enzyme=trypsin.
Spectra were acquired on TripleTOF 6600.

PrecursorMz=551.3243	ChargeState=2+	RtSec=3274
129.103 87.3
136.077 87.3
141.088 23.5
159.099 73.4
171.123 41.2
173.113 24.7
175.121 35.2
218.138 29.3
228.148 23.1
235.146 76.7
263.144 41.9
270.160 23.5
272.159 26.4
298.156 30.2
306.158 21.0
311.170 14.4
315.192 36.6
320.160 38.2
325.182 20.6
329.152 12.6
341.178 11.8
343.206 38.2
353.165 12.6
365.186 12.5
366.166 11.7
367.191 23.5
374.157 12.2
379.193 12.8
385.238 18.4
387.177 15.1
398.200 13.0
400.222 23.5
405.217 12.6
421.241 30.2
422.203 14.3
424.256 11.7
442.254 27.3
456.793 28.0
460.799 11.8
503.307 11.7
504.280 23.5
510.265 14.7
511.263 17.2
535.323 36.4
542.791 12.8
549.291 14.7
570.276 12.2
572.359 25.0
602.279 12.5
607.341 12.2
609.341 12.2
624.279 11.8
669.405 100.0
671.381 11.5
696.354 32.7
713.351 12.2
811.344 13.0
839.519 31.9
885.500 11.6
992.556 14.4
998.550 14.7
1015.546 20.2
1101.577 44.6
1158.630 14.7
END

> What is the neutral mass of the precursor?
1100.634 Da; that is (m/z − 1.00728) times 2.

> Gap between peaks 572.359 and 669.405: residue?
Difference 97.046, in line with proline (P) (residue mass 97.053).

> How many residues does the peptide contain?
The peptide has 10 residues.

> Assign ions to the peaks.
175.121,y1
572.359,y5
669.405,y6
839.519,y8
263.144,b2
320.160,b3
235.146,a2
136.077,imm Y

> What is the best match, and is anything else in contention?
VYGIPAVVQR
How sure: near certain

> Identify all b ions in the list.
b2 and b3.